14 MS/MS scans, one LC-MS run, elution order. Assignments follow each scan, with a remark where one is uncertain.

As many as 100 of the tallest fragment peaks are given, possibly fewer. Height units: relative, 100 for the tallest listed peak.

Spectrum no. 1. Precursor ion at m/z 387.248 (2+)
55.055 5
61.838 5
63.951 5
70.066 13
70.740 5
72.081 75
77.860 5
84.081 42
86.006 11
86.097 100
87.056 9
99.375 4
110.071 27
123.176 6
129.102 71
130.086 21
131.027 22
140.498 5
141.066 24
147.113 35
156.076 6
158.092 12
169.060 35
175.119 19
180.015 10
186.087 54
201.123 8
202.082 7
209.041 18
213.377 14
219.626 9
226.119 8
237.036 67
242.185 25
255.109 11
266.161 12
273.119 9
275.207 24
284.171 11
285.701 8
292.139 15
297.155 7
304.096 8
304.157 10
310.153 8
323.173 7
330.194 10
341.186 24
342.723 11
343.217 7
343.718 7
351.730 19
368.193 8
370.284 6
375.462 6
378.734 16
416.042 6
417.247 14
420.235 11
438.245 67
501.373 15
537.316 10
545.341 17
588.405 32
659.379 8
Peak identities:
- 147.113: y1
- 275.207: y2
- 501.373: y4
- 588.405: y5
- 351.730: y6²⁺
- 186.087: b2
- 273.119: b3
- 129.102: y1-H2O
- 130.086: y1-NH3
- 285.701: y5-H2O²⁺
- 342.723: y6-H2O²⁺
- 343.217: y6-NH3²⁺
- 169.060: b2-NH3
- 255.109: b3-H2O
- 368.193: b4-H2O
- 158.092: a2
- 378.734: p-NH3²⁺
- 84.081: immonium K-NH3
- 86.097: immonium L/I
- 87.056: immonium N
Top hit: ANSILKK, 0.75 / anything else, 0.25

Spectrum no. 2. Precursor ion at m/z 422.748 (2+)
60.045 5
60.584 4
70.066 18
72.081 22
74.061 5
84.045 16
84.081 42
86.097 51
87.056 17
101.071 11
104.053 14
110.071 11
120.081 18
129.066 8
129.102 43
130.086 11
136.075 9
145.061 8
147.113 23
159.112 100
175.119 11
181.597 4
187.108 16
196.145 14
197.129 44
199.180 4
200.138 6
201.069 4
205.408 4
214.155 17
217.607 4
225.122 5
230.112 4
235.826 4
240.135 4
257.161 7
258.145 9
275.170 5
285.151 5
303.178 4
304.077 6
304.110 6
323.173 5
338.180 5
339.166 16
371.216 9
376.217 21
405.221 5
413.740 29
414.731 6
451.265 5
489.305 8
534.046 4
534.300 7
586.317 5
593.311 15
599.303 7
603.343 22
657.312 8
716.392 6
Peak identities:
- 147.113: y1
- 275.170: y2
- 376.217: y3
- 489.305: y4
- 603.343: y5
- 129.102: y1-H2O
- 130.086: y1-NH3
- 257.161: y2-H2O
- 258.145: y2-NH3
- 586.317: y5-NH3
- 225.122: b2-NH3
- 338.180: b3-H2O
- 339.166: b3-NH3
- 451.265: b4-H2O
- 101.071: a1
- 214.155: a2
- 413.740: p-H2O²⁺
- 74.061: immonium T
- 84.045: immonium Q-NH3
- 84.081: immonium K-NH3
- 86.097: immonium L/I
- 87.056: immonium N
Top hit: QINLTQK, 0.95

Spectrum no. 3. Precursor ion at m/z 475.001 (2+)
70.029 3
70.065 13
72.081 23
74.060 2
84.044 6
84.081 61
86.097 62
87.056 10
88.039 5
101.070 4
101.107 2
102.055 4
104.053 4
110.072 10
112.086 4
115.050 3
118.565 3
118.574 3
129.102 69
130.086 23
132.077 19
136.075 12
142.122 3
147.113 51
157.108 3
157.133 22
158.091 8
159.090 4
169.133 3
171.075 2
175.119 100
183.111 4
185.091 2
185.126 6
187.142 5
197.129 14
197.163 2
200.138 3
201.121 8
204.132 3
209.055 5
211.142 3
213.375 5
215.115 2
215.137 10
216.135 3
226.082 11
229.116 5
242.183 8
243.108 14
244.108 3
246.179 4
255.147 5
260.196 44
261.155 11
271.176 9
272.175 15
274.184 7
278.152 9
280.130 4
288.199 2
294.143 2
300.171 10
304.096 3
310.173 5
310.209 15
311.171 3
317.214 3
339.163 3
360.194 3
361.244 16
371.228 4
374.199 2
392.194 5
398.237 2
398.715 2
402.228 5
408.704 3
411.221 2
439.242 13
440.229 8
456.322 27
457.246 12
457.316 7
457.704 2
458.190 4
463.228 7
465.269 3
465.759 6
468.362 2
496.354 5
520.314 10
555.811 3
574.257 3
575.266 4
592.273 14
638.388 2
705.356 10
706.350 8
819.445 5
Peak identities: -
Top hit: no reliable match

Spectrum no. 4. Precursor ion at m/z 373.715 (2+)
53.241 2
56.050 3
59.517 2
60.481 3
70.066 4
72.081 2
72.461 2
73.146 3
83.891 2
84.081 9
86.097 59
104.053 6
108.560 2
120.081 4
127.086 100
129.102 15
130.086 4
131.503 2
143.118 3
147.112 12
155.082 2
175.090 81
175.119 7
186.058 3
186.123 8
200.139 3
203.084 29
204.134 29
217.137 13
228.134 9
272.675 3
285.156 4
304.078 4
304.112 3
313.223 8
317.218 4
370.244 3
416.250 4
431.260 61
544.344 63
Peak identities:
- 147.112: y1
- 204.134: y2
- 317.218: y3
- 431.260: y5
- 544.344: y6
- 272.675: y6²⁺
- 203.084: b2
- 129.102: y1-H2O
- 130.086: y1-NH3
- 186.123: y2-H2O
- 175.090: a2
- 228.134: internal IGG
- 285.156: internal GGLG
- 84.081: immonium K-NH3
- 86.097: immonium L/I
- 104.053: immonium M
Top hit: AMIGGLGK, 0.85 / anything else, 0.15

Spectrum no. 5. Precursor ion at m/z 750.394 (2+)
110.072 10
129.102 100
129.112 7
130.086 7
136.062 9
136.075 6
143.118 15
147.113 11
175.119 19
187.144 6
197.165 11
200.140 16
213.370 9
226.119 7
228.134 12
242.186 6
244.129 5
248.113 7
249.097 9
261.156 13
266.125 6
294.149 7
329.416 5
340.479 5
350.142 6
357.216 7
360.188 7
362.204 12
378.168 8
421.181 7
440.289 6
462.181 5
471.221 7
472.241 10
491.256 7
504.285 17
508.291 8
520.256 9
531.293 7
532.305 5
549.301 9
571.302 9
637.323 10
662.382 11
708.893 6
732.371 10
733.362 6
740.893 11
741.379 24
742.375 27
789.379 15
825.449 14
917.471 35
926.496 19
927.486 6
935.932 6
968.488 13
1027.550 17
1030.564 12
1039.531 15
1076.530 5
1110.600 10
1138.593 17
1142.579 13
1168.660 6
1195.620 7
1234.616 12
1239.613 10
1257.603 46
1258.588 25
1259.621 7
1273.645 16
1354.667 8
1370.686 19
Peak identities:
- 147.113: y1
- 261.156: y2
- 362.204: y3
- 532.305: y5
- 968.488: b8
- 1039.531: b9
- 520.256: b9²⁺
- 1138.593: b10
- 1239.613: b11
- 129.102: y1-H2O
- 130.086: y1-NH3
- 244.129: y2-NH3
- 129.112: a1
- 1110.600: a10
- 741.379: p-H2O²⁺
- 136.075: immonium Y
Top hit: RLTYFTGEAVTNK, 0.65 / anything else, 0.35

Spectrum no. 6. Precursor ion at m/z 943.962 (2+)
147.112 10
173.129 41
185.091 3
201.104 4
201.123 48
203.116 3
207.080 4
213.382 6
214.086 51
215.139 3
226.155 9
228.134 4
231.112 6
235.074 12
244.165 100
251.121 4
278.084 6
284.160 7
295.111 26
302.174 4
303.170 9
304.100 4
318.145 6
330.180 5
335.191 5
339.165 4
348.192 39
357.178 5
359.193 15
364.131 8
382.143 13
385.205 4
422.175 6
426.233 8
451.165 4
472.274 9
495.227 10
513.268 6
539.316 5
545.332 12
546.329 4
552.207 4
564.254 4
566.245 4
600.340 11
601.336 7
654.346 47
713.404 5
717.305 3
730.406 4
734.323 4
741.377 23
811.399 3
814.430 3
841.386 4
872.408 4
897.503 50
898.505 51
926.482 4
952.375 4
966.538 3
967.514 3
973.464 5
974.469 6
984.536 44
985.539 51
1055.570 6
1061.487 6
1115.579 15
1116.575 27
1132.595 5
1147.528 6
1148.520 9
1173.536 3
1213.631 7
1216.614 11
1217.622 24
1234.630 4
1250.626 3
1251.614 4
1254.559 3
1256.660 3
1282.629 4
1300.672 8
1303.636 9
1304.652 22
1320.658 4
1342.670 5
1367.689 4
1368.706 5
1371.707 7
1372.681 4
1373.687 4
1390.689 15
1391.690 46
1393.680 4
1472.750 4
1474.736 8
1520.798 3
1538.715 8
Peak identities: -
Top hit: not identified
Seems to contain ions of: TVFMSSTM[+15.9949]SPSLQLDPK [z=2] - y1 147.112, b2 201.123, y2 244.165, b3 348.192, y3 359.193, y4 472.274, y8 897.503, y9 984.536

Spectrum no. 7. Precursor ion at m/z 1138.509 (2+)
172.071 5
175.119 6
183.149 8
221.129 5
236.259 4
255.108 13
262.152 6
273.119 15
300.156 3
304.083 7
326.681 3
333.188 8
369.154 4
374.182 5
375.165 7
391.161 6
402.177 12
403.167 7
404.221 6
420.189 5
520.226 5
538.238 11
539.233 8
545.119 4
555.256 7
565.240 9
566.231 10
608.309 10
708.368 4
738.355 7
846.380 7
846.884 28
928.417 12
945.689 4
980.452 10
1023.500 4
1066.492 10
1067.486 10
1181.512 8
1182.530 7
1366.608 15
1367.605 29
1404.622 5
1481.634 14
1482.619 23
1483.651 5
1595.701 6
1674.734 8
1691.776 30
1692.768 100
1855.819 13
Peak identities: -
Top hit: no confident match

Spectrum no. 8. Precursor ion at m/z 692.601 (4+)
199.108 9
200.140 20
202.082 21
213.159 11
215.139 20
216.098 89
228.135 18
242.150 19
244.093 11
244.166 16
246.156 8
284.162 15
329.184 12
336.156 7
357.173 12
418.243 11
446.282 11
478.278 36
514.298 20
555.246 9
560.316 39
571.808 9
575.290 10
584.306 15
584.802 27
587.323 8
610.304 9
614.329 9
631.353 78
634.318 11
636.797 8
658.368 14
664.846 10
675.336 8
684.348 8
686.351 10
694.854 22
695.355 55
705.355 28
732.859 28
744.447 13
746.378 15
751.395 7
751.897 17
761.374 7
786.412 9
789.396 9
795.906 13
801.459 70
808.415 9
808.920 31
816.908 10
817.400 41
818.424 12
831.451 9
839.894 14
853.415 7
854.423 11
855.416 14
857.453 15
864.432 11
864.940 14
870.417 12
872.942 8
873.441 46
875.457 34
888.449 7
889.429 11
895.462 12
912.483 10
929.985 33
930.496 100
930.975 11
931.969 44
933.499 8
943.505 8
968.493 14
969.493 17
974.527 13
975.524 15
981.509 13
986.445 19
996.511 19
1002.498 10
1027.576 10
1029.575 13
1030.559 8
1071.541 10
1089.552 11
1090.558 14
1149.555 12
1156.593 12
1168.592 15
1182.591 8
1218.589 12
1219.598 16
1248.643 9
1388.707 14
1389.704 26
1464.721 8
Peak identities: -
Top hit: not identified

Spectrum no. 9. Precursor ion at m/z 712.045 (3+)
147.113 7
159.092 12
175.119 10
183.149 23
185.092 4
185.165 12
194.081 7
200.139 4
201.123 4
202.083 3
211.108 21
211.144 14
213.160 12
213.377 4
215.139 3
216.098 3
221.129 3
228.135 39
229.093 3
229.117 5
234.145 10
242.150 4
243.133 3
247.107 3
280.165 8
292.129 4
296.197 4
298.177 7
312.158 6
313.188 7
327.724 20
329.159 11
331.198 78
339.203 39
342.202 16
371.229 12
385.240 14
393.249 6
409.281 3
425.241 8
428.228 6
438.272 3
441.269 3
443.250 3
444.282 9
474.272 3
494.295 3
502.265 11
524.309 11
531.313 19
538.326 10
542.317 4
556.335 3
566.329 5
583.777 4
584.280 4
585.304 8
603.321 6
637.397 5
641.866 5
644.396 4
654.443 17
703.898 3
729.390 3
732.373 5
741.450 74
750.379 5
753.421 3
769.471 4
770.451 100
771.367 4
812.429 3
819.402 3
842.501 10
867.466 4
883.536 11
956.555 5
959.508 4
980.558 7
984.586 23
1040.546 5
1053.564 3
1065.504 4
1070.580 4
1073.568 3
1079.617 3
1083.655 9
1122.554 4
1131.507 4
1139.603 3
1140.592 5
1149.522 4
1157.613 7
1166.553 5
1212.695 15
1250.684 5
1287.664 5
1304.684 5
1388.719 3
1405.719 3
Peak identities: -
Top hit: no peptide assigned
Seems to contain ions of: IVEVTIPGVTQLR [z=2] - y1 175.119, b2 213.160, b3 342.202, b4 441.269, b5 542.317, y7 770.451, y8 883.536, y9 984.586, y10 1083.655, y11 1212.695

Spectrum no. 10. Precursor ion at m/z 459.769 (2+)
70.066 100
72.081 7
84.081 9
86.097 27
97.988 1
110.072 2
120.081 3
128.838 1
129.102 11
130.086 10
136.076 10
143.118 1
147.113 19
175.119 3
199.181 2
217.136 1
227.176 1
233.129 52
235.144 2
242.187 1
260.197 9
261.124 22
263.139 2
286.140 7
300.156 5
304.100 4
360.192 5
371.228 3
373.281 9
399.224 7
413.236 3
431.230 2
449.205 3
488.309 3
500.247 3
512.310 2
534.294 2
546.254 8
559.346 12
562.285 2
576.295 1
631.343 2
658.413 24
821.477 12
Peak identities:
- 147.113: y1
- 260.197: y2
- 373.281: y3
- 300.156: b3
- 399.224: b4
- 546.254: b5
- 129.102: y1-H2O
- 130.086: y1-NH3
- 242.187: y2-H2O
- 371.228: a4
- 286.140: internal DAV
- 431.230: internal AVM[+15.9949]L
- 72.081: immonium V
- 84.081: immonium K-NH3
- 86.097: immonium L/I
Top hit: IDAVM[+15.9949]LLK, 0.75 / anything else, 0.25

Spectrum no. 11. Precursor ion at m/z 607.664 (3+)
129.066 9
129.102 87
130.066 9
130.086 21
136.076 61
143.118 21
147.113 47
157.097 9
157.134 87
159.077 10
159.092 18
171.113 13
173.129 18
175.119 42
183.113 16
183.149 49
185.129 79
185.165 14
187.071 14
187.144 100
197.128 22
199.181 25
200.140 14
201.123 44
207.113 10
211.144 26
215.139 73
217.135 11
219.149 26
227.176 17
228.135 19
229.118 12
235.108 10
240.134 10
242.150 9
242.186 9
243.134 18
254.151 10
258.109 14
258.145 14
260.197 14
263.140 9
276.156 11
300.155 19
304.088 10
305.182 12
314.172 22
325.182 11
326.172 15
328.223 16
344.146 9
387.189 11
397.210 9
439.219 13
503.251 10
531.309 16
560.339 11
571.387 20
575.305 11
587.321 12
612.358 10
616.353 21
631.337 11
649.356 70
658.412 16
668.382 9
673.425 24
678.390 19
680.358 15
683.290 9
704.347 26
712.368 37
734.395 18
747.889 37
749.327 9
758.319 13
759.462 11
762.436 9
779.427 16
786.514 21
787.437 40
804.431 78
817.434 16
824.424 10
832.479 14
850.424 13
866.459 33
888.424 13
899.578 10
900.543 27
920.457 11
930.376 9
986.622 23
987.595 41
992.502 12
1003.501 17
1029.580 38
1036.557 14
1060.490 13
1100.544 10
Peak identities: -
Top hit: no confident match

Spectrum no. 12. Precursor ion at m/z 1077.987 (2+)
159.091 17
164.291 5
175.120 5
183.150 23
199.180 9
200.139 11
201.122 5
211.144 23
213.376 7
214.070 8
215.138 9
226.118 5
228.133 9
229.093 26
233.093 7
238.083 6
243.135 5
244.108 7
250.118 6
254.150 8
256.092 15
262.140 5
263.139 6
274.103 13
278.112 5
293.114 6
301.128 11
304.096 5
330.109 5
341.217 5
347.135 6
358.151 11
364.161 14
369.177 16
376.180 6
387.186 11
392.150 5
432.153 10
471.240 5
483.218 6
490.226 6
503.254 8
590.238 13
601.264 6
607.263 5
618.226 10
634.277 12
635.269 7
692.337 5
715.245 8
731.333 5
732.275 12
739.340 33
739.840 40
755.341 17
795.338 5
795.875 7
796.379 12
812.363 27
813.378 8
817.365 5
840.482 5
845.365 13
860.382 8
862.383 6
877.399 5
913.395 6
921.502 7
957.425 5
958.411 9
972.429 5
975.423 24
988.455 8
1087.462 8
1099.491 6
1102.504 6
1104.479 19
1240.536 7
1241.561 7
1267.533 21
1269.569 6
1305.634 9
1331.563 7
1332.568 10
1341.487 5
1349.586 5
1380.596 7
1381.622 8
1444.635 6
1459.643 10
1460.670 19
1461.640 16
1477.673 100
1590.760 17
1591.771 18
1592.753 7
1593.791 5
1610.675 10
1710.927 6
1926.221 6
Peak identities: -
Top hit: no reliable match

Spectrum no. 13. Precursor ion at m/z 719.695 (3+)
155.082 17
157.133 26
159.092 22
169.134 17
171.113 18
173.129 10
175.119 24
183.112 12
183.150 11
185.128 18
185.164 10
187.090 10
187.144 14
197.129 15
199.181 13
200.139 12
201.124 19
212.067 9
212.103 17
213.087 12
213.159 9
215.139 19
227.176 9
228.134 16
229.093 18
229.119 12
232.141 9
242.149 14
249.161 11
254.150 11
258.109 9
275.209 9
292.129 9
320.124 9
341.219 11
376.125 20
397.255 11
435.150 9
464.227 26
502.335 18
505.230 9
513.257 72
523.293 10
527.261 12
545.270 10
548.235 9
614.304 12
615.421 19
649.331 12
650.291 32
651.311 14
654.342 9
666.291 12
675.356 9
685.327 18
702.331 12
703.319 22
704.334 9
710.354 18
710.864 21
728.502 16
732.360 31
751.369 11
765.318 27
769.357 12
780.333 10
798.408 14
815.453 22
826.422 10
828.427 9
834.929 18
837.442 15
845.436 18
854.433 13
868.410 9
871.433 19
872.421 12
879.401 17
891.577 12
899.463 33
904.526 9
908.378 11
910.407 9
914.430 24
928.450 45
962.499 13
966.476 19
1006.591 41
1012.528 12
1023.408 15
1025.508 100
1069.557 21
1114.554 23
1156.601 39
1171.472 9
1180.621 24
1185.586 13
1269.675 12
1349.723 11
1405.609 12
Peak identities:
- 523.293: y4
- 871.433: y7
- 928.450: y8
- 1025.508: y9
- 513.257: y9²⁺
- 185.128: b2
- 242.149: b3
- 341.219: b4
- 732.360: b7
- 845.436: b8
- 157.133: a2
- 212.103: internal PGG
- 505.230: internal DEFI
- 666.291: internal PGGYQY
Top hit: AIGVDEFISSLPGGYQYNVK, 0.90

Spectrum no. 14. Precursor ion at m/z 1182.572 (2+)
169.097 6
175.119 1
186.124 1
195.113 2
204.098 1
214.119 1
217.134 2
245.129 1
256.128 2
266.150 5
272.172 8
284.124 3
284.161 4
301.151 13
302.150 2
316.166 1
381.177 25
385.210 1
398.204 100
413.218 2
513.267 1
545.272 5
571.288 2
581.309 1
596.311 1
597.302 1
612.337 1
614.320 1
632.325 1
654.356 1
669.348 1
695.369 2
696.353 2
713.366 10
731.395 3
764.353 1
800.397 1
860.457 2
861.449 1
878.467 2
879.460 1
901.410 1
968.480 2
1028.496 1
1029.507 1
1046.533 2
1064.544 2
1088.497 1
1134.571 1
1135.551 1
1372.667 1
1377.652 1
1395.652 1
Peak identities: -
Top hit: unassigned
Seems to contain ions of: TSLTTQVFWDTNPASPAFPPAN [z=2] - y2 204.098, y3 301.151, y4 398.204, y5 545.272, b6 632.325, y7 713.366, b7 731.395, y8 800.397, b8 878.467, y10 968.480, b9 1064.544

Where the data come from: Organism of origin: Maribacter sp. MAR_2009_72. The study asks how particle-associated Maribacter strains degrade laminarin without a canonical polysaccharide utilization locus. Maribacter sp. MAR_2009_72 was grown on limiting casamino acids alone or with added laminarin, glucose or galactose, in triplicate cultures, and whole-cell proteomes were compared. Sample details: strain: MAR_2009_72 (DSM 29384); material: cells; medium: HaHa_100V with 0.3 g/L casamino acids; treatment: galactose; dose: 2 g/L; time: harvest at OD600 0.25. Protease for the digest: trypsin. MS2 spectra: HCD, acquired on Q Exactive HF.